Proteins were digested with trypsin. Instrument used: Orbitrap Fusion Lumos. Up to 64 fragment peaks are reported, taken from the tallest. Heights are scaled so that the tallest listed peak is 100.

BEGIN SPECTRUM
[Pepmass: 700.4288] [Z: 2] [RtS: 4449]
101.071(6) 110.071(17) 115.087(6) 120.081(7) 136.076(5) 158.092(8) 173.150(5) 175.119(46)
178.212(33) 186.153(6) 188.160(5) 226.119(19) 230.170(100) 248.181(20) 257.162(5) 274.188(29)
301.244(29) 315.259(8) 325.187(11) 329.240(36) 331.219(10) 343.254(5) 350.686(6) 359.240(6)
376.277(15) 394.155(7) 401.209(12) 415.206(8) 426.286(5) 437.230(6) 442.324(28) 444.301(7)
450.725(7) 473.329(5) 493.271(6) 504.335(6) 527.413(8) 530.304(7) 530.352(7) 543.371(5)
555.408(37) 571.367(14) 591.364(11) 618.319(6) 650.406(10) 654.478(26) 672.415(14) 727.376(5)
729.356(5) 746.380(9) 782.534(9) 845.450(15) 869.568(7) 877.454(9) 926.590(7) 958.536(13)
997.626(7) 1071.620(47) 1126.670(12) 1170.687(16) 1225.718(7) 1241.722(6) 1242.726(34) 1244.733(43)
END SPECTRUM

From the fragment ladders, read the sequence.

Charge 2+ and m/z 700.4288 put the neutral mass of the precursor at 1398.843 Da.

Series: y; read from: C-terminus; start: water plus a proton (19.018):
y1 175.119: +156.101 = R
y2 274.188: +99.069 = V
y? 618.319: +344.131 = an unread stretch
y? 746.380: +128.061 = Q
y? 845.450: +99.070 = V
y? 958.536: +113.086 = L/I
y? 1071.620: +113.084 = L/I
Step from the last y ion to MH+: 328.23 = V with the terminal +229.16

b ladder as read from the N-terminus, with a proton (1.007) as the base:
b1 329.240: +328.233 = V with the terminal +229.16
b2 442.324: +113.084 = L/I
b3 555.408: +113.084 = L/I
b4 654.478: +99.070 = V
b5 782.534: +128.056 = Q
b6 869.568: +87.034 = S
b7 926.590: +57.022 = G
b8 997.626: +71.036 = A
b9 1126.670: +129.044 = E
Going from the last b ion to the whole peptide (MH+ minus water): 255.17 = possibly R + V (order not shown)

The peptide in the match is [TMT6plex]-VLLVQSGAEVR, at 1398.840 Da by calculation. Caveat: nothing in these steps tells L from I.

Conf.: high, 99%
Peak assignments:
imm. Q: 101.071
y1-NH3: 158.092
y1: 175.119
tag ion: 230.170
y2-NH3: 257.162
y2: 274.188
a1: 301.244
b1: 329.240
b2: 442.324
a3: 527.413
b3: 555.408
y6: 618.319
b4: 654.478
y7-NH3: 729.356
y7: 746.380
b5: 782.534
y8: 845.450
b6: 869.568
b7: 926.590
y9: 958.536
b8: 997.626
y10: 1071.620
b9: 1126.670